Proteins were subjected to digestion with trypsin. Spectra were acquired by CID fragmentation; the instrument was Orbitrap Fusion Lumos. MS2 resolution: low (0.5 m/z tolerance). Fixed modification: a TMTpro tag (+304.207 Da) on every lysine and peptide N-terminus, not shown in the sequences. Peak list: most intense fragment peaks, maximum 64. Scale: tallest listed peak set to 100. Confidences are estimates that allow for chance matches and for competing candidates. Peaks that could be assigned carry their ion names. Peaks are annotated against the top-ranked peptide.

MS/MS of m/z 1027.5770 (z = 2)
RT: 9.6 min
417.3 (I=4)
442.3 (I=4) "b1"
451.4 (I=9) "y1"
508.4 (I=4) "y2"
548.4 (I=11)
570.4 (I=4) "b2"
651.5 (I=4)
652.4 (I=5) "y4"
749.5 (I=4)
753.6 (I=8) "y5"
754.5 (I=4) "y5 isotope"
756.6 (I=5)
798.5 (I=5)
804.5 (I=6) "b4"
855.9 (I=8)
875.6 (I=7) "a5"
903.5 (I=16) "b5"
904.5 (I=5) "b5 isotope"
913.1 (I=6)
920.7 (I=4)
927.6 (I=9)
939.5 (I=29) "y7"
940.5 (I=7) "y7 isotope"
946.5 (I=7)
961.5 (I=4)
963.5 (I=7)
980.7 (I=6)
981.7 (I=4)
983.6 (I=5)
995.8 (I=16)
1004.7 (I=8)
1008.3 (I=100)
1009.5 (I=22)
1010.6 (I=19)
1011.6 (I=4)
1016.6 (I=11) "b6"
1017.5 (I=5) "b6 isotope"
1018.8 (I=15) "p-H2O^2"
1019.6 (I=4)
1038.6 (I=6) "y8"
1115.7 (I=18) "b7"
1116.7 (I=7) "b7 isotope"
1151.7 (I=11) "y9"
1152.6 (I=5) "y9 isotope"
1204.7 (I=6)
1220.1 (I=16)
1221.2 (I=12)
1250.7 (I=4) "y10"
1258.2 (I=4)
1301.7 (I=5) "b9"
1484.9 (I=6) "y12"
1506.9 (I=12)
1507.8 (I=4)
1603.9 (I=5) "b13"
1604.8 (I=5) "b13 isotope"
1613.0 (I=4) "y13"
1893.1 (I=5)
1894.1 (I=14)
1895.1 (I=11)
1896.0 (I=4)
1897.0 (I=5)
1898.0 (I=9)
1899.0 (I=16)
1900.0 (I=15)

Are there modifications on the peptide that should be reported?
No modification to report.

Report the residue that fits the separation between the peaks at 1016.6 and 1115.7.
The gap comes to 99.1. The residue that fits is valine (V), residue mass 99.1.

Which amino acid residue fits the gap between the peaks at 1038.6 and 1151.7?
The spacing of 113.1 matches leucine or isoleucine (L/I), whose residue mass is 113.1.

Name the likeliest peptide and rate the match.
HQSFVLVGETGSGK [99%]

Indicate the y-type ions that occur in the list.
y1, y2, y4, y5, y7, y8, y9, y10, y12 and y13.

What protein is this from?
ATP-dependent RNA helicase DHX15 (DHX15, O43143), residues 153 to 166.

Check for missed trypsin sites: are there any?
Zero missed sites.